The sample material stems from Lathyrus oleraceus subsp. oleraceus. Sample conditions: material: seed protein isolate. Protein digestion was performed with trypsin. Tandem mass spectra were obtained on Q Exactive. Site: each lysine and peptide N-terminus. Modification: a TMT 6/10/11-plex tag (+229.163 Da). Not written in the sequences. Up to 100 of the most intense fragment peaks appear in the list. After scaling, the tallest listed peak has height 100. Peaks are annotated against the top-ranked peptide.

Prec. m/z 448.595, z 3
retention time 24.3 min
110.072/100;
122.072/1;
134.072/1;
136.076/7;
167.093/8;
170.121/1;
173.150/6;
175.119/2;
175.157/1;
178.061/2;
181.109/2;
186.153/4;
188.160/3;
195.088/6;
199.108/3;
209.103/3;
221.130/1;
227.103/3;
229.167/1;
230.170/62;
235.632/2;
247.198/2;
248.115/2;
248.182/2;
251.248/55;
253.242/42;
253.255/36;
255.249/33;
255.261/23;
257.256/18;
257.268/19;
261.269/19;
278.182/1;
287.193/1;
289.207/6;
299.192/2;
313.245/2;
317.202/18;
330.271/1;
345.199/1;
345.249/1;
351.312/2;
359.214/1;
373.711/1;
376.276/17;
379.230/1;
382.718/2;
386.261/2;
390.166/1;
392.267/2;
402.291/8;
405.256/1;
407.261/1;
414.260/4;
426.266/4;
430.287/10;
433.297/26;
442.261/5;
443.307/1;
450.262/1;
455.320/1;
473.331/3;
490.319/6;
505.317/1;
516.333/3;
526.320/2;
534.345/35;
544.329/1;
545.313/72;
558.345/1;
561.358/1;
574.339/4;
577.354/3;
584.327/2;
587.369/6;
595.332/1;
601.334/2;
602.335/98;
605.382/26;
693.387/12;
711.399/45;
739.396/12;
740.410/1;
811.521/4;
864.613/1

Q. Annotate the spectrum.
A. 376.28 = y_1 +K, 433.30 = y_2 +G, 534.35 = y_3 +T, 605.38 = y_4 +A, 317.20 = b_1 +S, 430.29 = b_2 +I, 545.31 = b_3 +D, 602.34 = b_4 +G, 739.40 = b_5 +H, 516.33 = y_3-H2O, 587.37 = y_4-H2O, 584.33 = b_4-H2O, 289.21 = a_1, 402.29 = a_2, 574.34 = a_4, 711.40 = a_5, 167.09 = internal-GH-CO, 181.11 = internal-HA-CO, 195.09 = internal-GH, 209.10 = internal-HA, 110.07 = immonium H, 230.17 = whole tag

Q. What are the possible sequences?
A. SIDGHATGK
ID confidence: high, 99%

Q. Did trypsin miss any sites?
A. Missed cleavages: none.

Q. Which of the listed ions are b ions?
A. b1, b2, b3, b4 and b5.

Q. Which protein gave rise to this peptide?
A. Enoyl reductase (ER) domain-containing protein (KIW84_034680, A0A9D4Y3E0, Pisum sativum), residues 316 to 324 (not unique: other genes encoding it, 3).